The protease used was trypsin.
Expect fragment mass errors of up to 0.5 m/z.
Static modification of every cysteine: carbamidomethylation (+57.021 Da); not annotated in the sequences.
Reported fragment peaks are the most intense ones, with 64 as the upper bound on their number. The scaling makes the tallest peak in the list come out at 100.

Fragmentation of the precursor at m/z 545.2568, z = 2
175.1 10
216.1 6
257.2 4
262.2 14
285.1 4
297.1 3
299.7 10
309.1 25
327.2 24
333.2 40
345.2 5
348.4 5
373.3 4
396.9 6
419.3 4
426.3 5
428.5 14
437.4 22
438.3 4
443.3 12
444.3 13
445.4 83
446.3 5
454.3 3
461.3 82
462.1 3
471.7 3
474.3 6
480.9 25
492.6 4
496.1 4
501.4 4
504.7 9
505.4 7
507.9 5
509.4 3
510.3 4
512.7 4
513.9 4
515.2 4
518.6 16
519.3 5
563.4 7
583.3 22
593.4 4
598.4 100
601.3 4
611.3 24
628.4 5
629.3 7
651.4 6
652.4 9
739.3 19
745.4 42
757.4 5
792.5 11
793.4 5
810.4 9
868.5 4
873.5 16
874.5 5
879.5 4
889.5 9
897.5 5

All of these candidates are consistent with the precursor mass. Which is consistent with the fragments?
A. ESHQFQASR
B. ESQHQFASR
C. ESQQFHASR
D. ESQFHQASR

Final answer: D, ESQFHQASR. How many b and y ions match? 9 for A, 10 for B, 11 for C and 15 for D.

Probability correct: 99%
Peak identities: [(598.4, "y5"), (461.3, "y4"), (745.4, "y6"), (333.2, "y3"), (480.9, "y8++"), (327.2, "b3-H2O"), (611.3, "b5-H2O"), (437.4, "y7++"), (739.3, "b6-H2O"), (873.5, "y7"), (262.2, "y2"), (444.3, "y4-NH3"), (443.3, "y4-H2O"), (175.1, "y1"), (299.7, "y5++"), (810.4, "b7-H2O"), (629.3, "b5"), (474.3, "b4-H2O"), (874.5, "y7 isotope"), (345.2, "b3"), (897.5, "b8-H2O"), (757.4, "b6"), (601.3, "a5"), (373.3, "y6++"), (462.1, "y4 isotope")]